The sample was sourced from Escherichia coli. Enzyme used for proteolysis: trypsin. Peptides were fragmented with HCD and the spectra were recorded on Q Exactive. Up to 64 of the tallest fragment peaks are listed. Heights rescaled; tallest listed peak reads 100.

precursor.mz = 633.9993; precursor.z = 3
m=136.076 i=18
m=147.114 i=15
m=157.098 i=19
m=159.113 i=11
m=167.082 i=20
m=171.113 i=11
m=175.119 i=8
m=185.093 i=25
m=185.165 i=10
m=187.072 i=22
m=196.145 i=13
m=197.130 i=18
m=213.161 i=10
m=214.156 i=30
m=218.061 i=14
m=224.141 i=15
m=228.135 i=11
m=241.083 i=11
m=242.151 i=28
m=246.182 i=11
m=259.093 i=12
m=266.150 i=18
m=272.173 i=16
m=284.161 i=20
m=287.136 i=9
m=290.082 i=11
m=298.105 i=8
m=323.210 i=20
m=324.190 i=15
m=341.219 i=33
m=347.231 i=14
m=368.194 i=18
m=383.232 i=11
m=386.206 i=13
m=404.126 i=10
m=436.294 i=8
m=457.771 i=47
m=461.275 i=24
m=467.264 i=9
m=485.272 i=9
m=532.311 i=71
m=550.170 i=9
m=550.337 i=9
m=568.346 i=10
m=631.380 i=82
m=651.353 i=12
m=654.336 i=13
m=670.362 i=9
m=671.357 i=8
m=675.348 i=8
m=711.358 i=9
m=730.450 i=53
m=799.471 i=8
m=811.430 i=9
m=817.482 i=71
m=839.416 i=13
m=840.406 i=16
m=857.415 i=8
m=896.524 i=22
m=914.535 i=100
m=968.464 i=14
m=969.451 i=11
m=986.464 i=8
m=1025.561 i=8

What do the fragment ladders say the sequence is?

The precursor's neutral mass is 1898.976 Da, given m/z 633.9993 and charge 3+.

y ladder (C-terminus first), start = water + proton (19.018):
y1 147.114: +128.096 = K
y2 246.182: +99.068 = V
y3 347.231: +101.049 = T
y4 461.275: +114.044 = N
y5 532.311: +71.036 = A
y6 631.380: +99.069 = V
y7 730.450: +99.070 = V
y8 817.482: +87.032 = S
y9 914.535: +97.053 = P
From the final y ion to the whole peptide (MH+): 985.45 = residues left unassigned

With a proton (1.007) as the starting point, the b ladder from the N-terminus reads:
b2 242.151: +241.144 = a mass that would fit L/I + Q
b3 341.219: +99.068 = V
b5 568.346: +227.127 = a mass that would fit A + R, or L/I + N, or Q + V
b6 671.357: +103.011 = C
b8 857.415: +186.058 = a mass that would fit A + D, or E + G
b9 986.464: +129.049 = E

The steps fix {241.144}V{227.127}C{186.058}EPSVVANTVK, where a mass stands for residues that they leave open.

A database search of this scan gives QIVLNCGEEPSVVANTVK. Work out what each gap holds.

241.144 Da is QI, whose residues add up to 241.143.
227.127 Da is LN, whose residues add up to 227.127.
186.058 Da is GE, whose residues add up to 186.064.
Whole peptide: calculated 1898.977 Da, measured 1898.976.

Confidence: secure
Fragment matches:
y1: 147.11
y2: 246.18
y3: 347.23
y4: 461.28
y5: 532.31
y6: 631.38
y7: 730.45
y8: 817.48
y9: 914.54
y9^2: 457.77
b2: 242.15
b3: 341.22
b5: 568.35
b6: 671.36
b8: 857.42
b9: 986.46
y8-H2O: 799.47
y9-H2O: 896.52
y10-H2O: 1025.56
b2-H2O: 224.14
b3-H2O: 323.21
b3-NH3: 324.19
b4-H2O: 436.29
b5-H2O: 550.34
b6-NH3: 654.34
b7-NH3: 711.36
b8-H2O: 839.42
b9-H2O: 968.46
a2: 214.16
PS-CO internal: 157.10
PS-H2O internal: 167.08
VA internal: 171.11
PS internal: 185.09
IV-CO internal: 185.17
GE internal: 187.07
IV internal: 213.16
NC internal: 218.06
LN internal: 228.14
EE-H2O internal: 241.08
EE internal: 259.09
PSV-H2O internal: 266.15
PSV internal: 284.16
ANT internal: 287.14
CGE internal: 290.08
PSVV internal: 383.23
VANT internal: 386.21
NCGE internal: 404.13